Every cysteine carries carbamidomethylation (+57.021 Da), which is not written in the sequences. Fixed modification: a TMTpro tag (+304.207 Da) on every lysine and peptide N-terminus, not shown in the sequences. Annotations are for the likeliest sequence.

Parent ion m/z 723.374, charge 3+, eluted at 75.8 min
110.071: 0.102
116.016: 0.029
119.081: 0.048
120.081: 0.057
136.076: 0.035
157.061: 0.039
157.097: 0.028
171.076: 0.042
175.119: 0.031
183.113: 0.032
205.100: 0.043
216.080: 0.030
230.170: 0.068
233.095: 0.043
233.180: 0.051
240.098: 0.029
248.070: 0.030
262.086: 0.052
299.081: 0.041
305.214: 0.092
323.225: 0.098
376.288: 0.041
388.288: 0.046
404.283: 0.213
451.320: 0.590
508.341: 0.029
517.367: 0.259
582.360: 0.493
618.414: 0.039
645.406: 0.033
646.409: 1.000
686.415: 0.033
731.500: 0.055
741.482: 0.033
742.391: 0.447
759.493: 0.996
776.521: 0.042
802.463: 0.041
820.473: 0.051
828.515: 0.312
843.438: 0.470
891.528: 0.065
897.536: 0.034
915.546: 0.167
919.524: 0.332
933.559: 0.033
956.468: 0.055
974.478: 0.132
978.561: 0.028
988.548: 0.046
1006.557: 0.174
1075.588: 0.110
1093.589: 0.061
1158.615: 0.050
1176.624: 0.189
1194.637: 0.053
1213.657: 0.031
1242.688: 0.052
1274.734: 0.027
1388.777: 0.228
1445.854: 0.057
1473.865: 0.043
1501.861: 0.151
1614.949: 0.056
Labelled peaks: y1 +K (451.32); y2 +M (582.36); y3 +C (742.39); y4 +T (843.44); y5 +M (974.48); b1 +V (404.28); b2 +I (517.37); b3 +E (646.41); b4 +L (759.49); b5 +C (919.52); b6 +S (1006.56); b7 +S (1093.59); b8 +T (1194.64); y5-H2O (956.47); b4-H2O (741.48); b6-H2O (988.55); b8-H2O (1176.62); a1 (376.29); a3 (618.41); a4 (731.50); a5 (891.53); a6 (978.56); int TM-CO (205.10); int TM (233.10); int CS (248.07); int TC (262.09); whole tag (305.21)
Peptide call: VIELCSSTMTCMK
Confidence: 99%
Modifications: only the fixed ones | Calculated mass: 2167.1006 Da | Intensity explained: 72% | Source protein: Rab proteins geranylgeranyltransferase component A 1 (Chm, P37727) | Protein positions: 486-498 | Order taken from the database: none

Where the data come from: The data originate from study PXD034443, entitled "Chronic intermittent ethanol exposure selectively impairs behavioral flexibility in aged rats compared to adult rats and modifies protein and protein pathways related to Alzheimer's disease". The sample was obtained from Rattus norvegicus. Conditions of this sample: material: hippocampus; time: aged (70 weeks old at start); tmt mix: ethanol gavage and water gavage rats; fraction: 11. Proteolysis was carried out with trypsin. Acquisition was done on Q Exactive HF.